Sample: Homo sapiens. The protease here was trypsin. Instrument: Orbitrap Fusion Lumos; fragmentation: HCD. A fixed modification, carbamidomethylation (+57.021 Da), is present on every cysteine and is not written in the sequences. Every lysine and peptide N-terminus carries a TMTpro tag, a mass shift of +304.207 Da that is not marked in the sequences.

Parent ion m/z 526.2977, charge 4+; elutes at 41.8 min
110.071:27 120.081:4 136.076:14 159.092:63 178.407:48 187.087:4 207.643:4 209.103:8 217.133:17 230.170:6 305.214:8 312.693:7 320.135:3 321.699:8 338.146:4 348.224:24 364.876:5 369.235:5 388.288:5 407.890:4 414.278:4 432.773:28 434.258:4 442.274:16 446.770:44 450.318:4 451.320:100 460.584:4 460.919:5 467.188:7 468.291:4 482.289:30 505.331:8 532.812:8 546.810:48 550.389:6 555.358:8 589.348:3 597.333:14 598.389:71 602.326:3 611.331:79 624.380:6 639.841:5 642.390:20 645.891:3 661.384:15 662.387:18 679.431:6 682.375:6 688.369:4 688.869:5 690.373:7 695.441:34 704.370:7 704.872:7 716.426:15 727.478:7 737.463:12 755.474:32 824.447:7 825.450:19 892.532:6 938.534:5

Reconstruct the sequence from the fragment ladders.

The 4+ precursor ion, m/z 526.2977, has neutral mass 2101.162 Da.

Stepping through the y ions from the C-terminus, beginning from water plus a proton (19.018):
y1 451.320: +432.302 = K(+304.21)
y2 598.389: +147.069 = F
y3 695.441: +97.052 = P
The whole peptide (MH+) lies 1406.73 above the last y ion, matching a gap, left open

For the b series, read from the N-terminus and start from a proton (1.007):
b1 442.274: +441.267 = H with the terminal +304.21
b2 555.358: +113.084 = L/I
b3 642.390: +87.032 = S
b4 755.474: +113.084 = L/I
b5 892.532: +137.058 = H

Across the two ladders, b 892.532 to the complement of y 695.441: 515.20 = a gap, left open

Partial sequence: HLSLH<515.20>PFK. L stands for leucine or isoleucine, which have the same mass.

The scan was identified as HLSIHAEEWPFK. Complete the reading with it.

515.20: AEEW, 515.202 by calculation
The peptide's calculated mass is 2101.161 Da.

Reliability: 0.99
Assigned peaks: 110.071 -> imm(H) | 120.081 -> imm(F) | 159.092 -> imm(W) | 209.103 -> HA internal | 305.214 -> whole tag | 312.693 -> b(3)-H2O++ | 320.135 -> HAE-H2O internal | 321.699 -> b(3)++ | 338.146 -> HAE internal | 348.224 -> y(3)++ | 364.876 -> b(7)+++ | 369.235 -> b(4)-H2O++ | 407.890 -> b(8)+++ | 414.278 -> a(1) | 442.274 -> b(1) | 446.770 -> b(5)++ | 451.320 -> y(1) | 467.188 -> HAEE internal | 482.289 -> b(6)++ | 546.810 -> b(7)++ | 555.358 -> b(2) | 598.389 -> y(2) | 602.326 -> b(8)-H2O++ | 611.331 -> b(8)++ | 624.380 -> b(3)-H2O | 642.390 -> b(3) | 695.441 -> y(3) | 704.370 -> b(9)++ | 704.872 -> b(9)++ M+1 | 727.478 -> a(4) | 737.463 -> b(4)-H2O | 755.474 -> b(4) | 892.532 -> b(5)